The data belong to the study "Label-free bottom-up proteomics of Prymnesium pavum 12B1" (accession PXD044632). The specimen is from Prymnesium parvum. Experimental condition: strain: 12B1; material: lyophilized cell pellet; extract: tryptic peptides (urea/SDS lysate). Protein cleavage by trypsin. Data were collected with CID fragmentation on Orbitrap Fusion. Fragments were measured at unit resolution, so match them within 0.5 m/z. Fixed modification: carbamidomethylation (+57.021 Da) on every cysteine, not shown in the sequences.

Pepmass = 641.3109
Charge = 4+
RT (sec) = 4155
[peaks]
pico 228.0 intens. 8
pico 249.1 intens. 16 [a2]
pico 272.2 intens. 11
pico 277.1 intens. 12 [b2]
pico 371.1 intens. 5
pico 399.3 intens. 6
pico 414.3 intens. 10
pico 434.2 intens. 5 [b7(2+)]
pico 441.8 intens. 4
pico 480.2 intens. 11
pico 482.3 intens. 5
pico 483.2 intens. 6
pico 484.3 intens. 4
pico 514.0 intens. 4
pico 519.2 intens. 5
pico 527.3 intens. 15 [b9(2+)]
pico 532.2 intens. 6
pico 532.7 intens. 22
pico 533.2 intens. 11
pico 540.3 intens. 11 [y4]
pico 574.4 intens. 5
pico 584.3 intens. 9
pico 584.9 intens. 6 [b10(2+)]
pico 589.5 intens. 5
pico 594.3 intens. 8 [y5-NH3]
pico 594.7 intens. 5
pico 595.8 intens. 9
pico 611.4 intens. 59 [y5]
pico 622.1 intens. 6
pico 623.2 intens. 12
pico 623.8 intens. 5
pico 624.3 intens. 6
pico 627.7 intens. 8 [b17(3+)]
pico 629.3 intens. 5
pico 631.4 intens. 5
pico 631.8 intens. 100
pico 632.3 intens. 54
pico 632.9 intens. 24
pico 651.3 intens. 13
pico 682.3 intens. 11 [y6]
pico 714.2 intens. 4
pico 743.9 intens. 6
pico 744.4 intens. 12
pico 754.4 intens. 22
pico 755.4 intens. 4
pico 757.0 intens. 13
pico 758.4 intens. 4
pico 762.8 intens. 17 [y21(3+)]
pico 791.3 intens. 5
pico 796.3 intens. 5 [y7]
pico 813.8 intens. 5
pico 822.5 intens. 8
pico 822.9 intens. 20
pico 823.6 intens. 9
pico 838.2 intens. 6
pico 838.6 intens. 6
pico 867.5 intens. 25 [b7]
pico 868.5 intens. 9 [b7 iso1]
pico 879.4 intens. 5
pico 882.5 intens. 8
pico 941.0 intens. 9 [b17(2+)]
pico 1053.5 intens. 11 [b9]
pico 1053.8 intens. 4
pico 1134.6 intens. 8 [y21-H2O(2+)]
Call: YLAEFKDGEDKATIANNAAETYK (90%)
Calculated mass: 2561.2286 Da
Precursor mass error: -5.5 ppm
Intensity explained: 31%
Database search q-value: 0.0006
Protein: 14-3-3 domain-containing protein (AB1Y20_020595, A0AB34JYH1)
Protein positions: 162-184
Organism: Prymnesium parvum
Stretches of unproven order: Y1-L2, A3-D7, G8-E9, K11-N16, E20-K23